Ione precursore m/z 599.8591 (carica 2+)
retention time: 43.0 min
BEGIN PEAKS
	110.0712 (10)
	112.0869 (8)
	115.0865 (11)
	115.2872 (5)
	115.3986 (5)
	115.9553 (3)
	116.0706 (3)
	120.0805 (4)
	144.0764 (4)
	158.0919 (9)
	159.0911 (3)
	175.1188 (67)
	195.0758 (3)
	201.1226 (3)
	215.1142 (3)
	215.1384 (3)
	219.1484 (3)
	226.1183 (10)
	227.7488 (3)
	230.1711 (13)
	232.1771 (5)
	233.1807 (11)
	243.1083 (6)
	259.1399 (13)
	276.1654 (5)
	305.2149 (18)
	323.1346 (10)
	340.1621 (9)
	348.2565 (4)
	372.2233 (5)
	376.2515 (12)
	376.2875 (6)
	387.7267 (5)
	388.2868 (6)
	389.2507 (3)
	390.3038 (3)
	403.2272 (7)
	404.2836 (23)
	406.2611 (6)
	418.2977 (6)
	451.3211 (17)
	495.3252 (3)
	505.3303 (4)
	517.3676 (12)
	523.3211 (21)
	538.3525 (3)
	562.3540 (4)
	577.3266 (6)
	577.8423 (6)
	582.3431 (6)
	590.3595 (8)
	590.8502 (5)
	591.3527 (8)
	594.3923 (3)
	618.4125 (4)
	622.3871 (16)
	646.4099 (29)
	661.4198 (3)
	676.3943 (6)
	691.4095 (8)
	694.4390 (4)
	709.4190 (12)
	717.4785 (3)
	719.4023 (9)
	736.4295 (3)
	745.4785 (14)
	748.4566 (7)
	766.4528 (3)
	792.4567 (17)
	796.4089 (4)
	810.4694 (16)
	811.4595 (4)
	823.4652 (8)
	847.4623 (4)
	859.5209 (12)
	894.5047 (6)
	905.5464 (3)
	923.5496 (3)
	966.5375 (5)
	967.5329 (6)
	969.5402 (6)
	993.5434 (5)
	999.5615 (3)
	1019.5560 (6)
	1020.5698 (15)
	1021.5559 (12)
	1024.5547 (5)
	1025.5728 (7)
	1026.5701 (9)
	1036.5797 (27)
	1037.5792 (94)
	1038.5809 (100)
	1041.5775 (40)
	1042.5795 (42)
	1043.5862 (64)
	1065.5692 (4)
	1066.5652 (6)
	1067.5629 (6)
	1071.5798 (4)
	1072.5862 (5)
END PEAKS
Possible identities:
#1 (+304.21)-AFVSTLTR | very high, 99%
Modified residues: a TMTpro tag on the N-terminus | Precursor mass error: -0.5 ppm | Cleavages seen: 7 of 7 | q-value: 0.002 | Neutral mass: 1197.704 Da | Termini: one end was not made by the enzyme
Interpreted peaks: Imm-R-NH3 112.0869, Imm-F 120.0805, y1-NH3+ 158.0919, y1+ 175.1188, y2-NH3+ 259.1399, y2+ 276.1654, whole tag 305.2149, a1+ 348.2565, y3-NH3+ 372.2233, b1+ 376.2515, y3+ 389.2507, y7-H2O++ 403.2272, a2+ 495.3252, b2+ 523.3211, y5+ 577.3266, parent-H2O++ 590.8502, parent-NH3++ 591.3527, a3+ 594.3923, b3+ 622.3871, y6+ 676.3943, b4-H2O+ 691.4095, b4+ 709.4190, b5-H2O+ 792.4567, b5+ 810.4694, y7+ 823.4652, b6-H2O+ 905.5464, b6+ 923.5496

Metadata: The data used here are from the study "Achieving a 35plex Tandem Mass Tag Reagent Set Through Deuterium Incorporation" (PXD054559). This sample is of Homo sapiens origin. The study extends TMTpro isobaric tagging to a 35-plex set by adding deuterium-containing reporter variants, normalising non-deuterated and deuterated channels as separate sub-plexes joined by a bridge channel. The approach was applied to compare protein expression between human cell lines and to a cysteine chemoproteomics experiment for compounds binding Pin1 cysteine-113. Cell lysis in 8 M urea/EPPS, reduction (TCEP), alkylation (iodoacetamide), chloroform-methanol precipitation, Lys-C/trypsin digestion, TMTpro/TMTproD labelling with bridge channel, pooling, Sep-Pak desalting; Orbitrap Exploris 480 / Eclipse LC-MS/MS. Sample details: material: cells. Protease for the digest: trypsin. MS/MS fragmentation: HCD.